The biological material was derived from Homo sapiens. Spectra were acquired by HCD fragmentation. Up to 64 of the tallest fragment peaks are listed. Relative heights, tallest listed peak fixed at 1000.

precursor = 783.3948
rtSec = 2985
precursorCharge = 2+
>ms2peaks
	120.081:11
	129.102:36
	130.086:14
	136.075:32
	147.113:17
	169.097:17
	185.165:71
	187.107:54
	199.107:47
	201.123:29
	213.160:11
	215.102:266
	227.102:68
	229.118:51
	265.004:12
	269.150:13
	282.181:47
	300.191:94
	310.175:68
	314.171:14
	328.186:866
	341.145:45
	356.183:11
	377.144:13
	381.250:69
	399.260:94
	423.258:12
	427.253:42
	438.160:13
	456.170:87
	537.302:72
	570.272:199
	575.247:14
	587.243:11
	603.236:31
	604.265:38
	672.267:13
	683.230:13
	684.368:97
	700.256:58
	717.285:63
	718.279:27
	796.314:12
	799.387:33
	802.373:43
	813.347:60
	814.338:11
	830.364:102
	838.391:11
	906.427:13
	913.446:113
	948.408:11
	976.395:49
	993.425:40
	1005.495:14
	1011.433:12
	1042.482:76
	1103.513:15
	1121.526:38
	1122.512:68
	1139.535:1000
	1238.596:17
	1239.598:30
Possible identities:
1. VDLVPENDFNLYK (99%)
Mods: none
Precursor error: -1.5 ppm
Precursor neutral mass: 1564.775 Da
Order taken from the database: V1-D2, N7-D8
What each peak is: 120.081 -> imm(F), 129.102 -> y1-H2O, 130.086 -> y1-NH3, 136.075 -> imm(Y), 147.113 -> y1, 185.165 -> internal LV-CO, 187.107 -> a2, 199.107 -> internal PE-CO, 201.123 -> internal DL-CO, 213.160 -> internal LV, 215.102 -> b2, 227.102 -> internal PE, 229.118 -> internal DL, 300.191 -> a3, 310.175 -> y2, 328.186 -> b3, 341.145 -> internal PEN, 377.144 -> internal NDF, 399.260 -> a4, 423.258 -> y3, 427.253 -> b4, 456.170 -> internal PEND, 537.302 -> y4, 570.272 -> y9++, 603.236 -> internal PENDF, 684.368 -> y5, 717.285 -> internal PENDFN, 913.446 -> y7, 1042.482 -> y8, 1121.526 -> y9-H2O, 1122.512 -> y9-NH3, 1139.535 -> y9, 1238.596 -> y10, 1239.598 -> b11-NH3